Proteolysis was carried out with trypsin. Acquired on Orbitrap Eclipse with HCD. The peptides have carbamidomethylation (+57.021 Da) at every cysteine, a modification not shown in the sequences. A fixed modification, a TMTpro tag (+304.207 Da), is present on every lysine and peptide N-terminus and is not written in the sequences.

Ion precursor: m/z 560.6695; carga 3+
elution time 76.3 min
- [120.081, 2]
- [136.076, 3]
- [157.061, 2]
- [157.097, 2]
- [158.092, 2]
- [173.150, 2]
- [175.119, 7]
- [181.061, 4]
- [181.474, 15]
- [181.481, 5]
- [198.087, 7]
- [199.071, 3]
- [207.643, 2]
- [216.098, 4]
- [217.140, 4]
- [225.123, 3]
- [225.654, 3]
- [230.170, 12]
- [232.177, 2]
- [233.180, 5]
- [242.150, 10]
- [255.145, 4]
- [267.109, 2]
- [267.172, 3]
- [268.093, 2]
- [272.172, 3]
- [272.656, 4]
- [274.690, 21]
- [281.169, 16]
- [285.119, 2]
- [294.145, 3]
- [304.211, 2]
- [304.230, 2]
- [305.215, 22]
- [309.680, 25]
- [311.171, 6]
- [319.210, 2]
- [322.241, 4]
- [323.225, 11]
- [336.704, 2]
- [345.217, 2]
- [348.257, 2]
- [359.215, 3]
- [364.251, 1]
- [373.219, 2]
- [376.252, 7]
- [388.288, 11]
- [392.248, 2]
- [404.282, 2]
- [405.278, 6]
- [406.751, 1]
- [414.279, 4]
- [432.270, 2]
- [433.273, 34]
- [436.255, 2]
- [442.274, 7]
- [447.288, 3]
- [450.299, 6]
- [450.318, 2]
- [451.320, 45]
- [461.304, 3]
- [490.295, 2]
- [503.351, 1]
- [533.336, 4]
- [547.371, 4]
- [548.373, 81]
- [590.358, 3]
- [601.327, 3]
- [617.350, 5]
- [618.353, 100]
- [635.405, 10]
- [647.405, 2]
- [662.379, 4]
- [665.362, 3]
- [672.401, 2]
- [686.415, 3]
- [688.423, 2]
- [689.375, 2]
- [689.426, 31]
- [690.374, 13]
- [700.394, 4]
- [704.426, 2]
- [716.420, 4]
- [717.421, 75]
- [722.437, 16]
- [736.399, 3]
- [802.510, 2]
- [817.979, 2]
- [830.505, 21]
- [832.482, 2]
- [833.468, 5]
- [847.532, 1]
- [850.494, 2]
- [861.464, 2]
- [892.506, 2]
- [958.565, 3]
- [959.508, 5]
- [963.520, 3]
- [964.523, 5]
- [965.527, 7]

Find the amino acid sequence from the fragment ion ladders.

The precursor at m/z 560.6695 with charge 3+ has a neutral mass of 1678.987 Da.

The y ladder begins at 19.018 (water plus a proton) and is read from the C-terminus:
y1 451.320: +432.302 = K(+304.21)
y2 548.373: +97.053 = P
y3 635.405: +87.032 = S
y4 722.437: +87.032 = S
y5 850.494: +128.057 = Q
What remains between the final y ion and the whole peptide (MH+)? 829.50 = a gap (residues unknown)

b-ion series, N-terminus onward, starting at 1.007 (a proton):
b1 433.273: +432.266 = Q with the terminal +304.21
b3 618.353: +185.080 = possibly A + N, or G + Q
b4 717.421: +99.068 = V
b5 830.505: +113.084 = L/I
b6 958.565: +128.060 = Q

Partial sequence: Q(185.080 Da)VLQSSPK. L stands for leucine or isoleucine, which have the same mass.

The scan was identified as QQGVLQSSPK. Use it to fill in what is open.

185.080: QG, 185.080 by calculation
Its calculated mass is 1678.986 Da, and the precursor gives 1678.987.

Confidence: 99%
Annotation:
m/z 157.097: int GV
m/z 198.087: int QS-H2O
m/z 216.098: int QS
m/z 242.150: int LQ
m/z 274.690: y2(2+)
m/z 305.215: whole tag
m/z 405.278: a1
m/z 433.273: b1
m/z 451.320: y1
m/z 533.336: a2
m/z 548.373: y2
m/z 590.358: a3
m/z 601.327: b3-NH3
m/z 618.353: b3
m/z 635.405: y3
m/z 689.426: a4
m/z 700.394: b4-NH3
m/z 704.426: y4-H2O
m/z 717.421: b4
m/z 722.437: y4
m/z 802.510: a5
m/z 830.505: b5
m/z 832.482: y5-H2O
m/z 833.468: y5-NH3
m/z 850.494: y5
m/z 958.565: b6